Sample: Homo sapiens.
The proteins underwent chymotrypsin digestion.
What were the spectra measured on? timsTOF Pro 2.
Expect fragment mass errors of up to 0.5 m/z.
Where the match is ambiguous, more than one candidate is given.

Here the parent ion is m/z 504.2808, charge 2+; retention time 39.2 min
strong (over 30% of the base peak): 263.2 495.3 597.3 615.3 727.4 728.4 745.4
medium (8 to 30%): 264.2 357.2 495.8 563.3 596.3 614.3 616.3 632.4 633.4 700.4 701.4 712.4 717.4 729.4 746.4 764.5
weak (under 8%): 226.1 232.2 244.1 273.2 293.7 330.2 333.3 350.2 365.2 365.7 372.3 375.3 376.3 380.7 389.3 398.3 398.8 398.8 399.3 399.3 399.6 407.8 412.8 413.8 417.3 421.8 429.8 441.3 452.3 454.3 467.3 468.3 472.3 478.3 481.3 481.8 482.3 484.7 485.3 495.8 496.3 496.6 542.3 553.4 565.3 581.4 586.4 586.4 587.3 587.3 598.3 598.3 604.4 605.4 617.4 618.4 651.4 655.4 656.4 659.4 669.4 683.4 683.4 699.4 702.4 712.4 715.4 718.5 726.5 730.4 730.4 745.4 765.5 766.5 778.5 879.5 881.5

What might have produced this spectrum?
QDIKFLPF
Match probability: 99%
Other possibilities: -

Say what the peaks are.
226.1 [b2-H2O] | 244.1 [b2] | 263.2 [y2] | 357.2 [b3] | 376.3 [y3] | 467.3 [b4-H2O] | 468.3 [b4-NH3] | 485.3 [b4] | 495.3 [p-H2O++] | 614.3 [b5-H2O] | 615.3 [b5-NH3] | 616.3 [b5-NH3 iso1] | 632.4 [b5] | 633.4 [y5-H2O] | 651.4 [y5] | 717.4 [a6] | 727.4 [b6-H2O] | 728.4 [b6-NH3] | 729.4 [b6-NH3 iso1] | 745.4 [b6] | 746.4 [b6 iso1] | 764.5 [y6] | 765.5 [y6 iso1] | 879.5 [y7]

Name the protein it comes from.
Endoplasmic reticulum chaperone BiP (HSPA5, P11021), residues 110 to 117.

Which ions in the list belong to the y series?
y2, y3, y5, y6 and y7.

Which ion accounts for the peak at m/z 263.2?
The peak at m/z 263.2 is assigned to y2, which represents the last 2 residues (PF), charge 1+.

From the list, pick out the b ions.
b2, b3, b4, b5 and b6.